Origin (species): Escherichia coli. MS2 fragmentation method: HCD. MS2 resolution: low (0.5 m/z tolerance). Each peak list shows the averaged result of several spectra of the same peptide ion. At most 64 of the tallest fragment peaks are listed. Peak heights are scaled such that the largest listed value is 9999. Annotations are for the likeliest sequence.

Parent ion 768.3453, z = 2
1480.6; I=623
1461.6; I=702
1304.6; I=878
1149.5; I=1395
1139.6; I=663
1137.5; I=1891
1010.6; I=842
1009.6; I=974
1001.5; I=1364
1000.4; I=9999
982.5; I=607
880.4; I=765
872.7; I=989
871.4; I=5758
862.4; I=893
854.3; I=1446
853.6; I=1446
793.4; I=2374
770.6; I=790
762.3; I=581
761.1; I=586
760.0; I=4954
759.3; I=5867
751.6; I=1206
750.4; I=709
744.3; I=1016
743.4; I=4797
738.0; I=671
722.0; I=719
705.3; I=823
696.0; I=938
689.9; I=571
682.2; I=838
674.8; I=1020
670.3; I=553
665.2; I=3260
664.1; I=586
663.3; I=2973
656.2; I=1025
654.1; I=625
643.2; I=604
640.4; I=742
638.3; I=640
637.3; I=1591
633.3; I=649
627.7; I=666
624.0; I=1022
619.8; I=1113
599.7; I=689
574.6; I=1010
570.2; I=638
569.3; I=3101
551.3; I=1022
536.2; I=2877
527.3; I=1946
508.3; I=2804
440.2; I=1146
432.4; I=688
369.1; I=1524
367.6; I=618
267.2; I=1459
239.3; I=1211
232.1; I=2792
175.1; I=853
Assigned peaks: [(175.1, "y1 +R"), (232.1, "y2 +G"), (369.1, "y3 +H"), (440.2, "y4 +A"), (527.3, "y5 +S"), (656.2, "y6 +E"), (743.4, "y7 +S"), (871.4, "y8 +Q"), (1000.4, "y9 +E"), (1137.5, "y10 +H"), (569.3, "y10^2+"), (619.8, "y11^2+ +T"), (663.3, "y12^2+ +S"), (536.2, "b5"), (665.2, "b6 +E"), (793.4, "b7 +Q"), (880.4, "b8 +S"), (1304.6, "b12"), (854.3, "y8-NH3"), (982.5, "y9-H2O"), (862.4, "b8-H2O"), (1149.5, "b11-H2O"), (508.3, "a5"), (637.3, "a6"), (759.3, "precursor-H2O^2+"), (744.3, "y7 isotope"), (1001.5, "y9 isotope")]
Candidate: Q(-17.03)VSTHEQSESAHGR, very high, 99%
Modifications: cyclisation to pyroglutamate on Q1 | Elemental formula: C61H94N22O25 | Monoisotopic mass: 1534.6760 Da | Backbone bonds with an ion: 12 of 13